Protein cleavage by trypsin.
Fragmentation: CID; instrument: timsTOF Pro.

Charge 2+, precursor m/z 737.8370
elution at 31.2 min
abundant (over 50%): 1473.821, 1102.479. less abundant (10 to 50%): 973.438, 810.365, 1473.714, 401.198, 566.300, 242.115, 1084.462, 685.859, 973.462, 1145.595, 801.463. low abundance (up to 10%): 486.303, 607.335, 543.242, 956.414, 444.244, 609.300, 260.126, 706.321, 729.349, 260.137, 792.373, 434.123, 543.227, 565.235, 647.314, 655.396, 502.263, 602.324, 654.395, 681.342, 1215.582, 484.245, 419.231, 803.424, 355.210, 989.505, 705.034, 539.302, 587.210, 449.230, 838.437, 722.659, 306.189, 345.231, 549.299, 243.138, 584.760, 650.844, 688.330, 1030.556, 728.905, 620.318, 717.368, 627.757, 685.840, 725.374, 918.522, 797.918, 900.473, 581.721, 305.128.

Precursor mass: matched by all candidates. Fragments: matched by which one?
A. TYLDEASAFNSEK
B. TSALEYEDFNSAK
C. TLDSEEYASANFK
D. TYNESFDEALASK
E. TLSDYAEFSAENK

Answer: B

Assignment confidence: 99%
Peak identities: 242.115 (b3-H2O); 260.126 (b3); 419.231 (y4); 484.245 (b5-H2O); 502.263 (b5); 543.227 (y9-NH3²⁺); 566.300 (y5); 647.314 (b6-H2O); 792.373 (y7-H2O); 810.365 (y7); 956.414 (y8-NH3); 973.438 (y8); 1084.462 (y9-H2O); 1102.479 (y9); 1215.582 (y10)